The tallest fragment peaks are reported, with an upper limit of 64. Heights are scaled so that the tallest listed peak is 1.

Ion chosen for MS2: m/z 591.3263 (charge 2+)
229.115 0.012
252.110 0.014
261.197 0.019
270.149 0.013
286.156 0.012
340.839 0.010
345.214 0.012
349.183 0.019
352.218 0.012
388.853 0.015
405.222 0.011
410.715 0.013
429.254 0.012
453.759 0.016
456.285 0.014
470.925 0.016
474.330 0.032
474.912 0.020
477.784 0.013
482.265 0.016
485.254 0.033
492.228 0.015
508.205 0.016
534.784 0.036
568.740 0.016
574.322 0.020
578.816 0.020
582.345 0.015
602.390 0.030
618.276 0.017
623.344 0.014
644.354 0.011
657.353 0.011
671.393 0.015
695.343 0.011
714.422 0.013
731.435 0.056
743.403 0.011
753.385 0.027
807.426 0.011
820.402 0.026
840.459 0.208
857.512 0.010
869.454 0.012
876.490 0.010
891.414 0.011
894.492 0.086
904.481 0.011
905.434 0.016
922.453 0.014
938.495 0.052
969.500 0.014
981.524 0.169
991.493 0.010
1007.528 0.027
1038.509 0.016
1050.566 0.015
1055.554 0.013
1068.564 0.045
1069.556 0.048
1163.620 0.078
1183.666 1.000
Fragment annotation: [(981.52, "y7"), (894.49, "y6"), (731.44, "y5"), (1068.56, "y8"), (534.78, "y8²⁺"), (474.33, "y3"), (602.39, "y4"), (905.43, "b7-NH3"), (508.21, "internal-SYEQ"), (482.27, "y7-H2O²⁺"), (1050.57, "y8-H2O"), (456.29, "internal-QK(hib)I"), (922.45, "b7"), (270.15, "b3-H2O"), (876.49, "y6-H2O")]
Candidates:
* LSSYEQK(hib)IK [0.90]
Modified residues: hydroxyisobutyrylation on K7
Calculated monoisotopic mass: 1180.6340 Da
Precursor mass error: +3.5 ppm
Share of listed intensity explained: 22%
Cleavages seen: 7 of 8
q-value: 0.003
Observed mass: 1180.638 Da
Order not fixed by the main ion series: I8-K9

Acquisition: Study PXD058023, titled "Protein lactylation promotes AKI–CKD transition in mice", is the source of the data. The sample was prepared from Mus musculus. Conditions of this sample: material: kidney. Peptides were produced with trypsin as the protease. Recorded on timsTOF Pro. The software merged each recognised isotope cluster into one peak at charge 1.